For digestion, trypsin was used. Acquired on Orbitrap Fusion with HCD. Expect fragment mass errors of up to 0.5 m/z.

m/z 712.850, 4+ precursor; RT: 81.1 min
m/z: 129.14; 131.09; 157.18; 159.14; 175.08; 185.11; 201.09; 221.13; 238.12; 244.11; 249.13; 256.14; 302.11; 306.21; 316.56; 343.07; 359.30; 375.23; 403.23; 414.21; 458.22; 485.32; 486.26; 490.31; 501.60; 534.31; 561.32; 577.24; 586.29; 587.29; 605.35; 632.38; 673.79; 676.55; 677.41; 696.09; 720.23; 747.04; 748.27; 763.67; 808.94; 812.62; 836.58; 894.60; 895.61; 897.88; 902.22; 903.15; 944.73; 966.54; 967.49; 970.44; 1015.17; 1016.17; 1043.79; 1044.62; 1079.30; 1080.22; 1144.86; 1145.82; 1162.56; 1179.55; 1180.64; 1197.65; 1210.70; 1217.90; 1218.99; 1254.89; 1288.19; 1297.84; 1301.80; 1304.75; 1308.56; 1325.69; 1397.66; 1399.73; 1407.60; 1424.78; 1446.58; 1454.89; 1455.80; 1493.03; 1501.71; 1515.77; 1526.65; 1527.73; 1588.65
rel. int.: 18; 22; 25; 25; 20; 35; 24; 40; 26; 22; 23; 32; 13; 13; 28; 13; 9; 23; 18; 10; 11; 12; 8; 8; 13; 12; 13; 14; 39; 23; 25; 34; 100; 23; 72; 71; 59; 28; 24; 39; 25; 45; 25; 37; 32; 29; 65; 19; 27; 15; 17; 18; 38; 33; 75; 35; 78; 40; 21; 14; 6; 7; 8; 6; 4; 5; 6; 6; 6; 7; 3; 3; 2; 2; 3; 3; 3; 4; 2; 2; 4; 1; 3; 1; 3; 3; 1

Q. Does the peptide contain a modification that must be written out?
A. No modifications to list.

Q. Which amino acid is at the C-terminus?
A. That is lysine (K).

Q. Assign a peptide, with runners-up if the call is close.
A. ASPSAFMAGPEGEDLGRDLLSDLRSEK
Estimated probability: 0.99

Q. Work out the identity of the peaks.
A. 1079.30 y20(2+); 1043.79 y19(2+); 677.41 y18(3+); 696.09 y19(3+); 902.22 y16(2+); 812.62 y22(3+); 763.67 y21(3+); 1015.17 y18(2+); 632.38 y5; 256.14 b3; 238.12 b3-H2O; 808.94 y14(2+); 159.14 b2; 131.09 a2; 1144.86 y21(2+); 129.14 y1-H2O; 966.54 y17(2+); 343.07 b4; 501.60 y13(3+); 561.32 b6; 414.21 b5; 1288.19 y24-H2O(2+); 1501.71 y13

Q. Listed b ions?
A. b2, b3, b4, b5 and b6.

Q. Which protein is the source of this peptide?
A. AP-5 complex subunit beta-1 (AP5B1, Q2VPB7), residues 18 to 44.

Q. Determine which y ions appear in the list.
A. y5, y13, y14, y16, y17, y18, y19, y20, y21 and y22.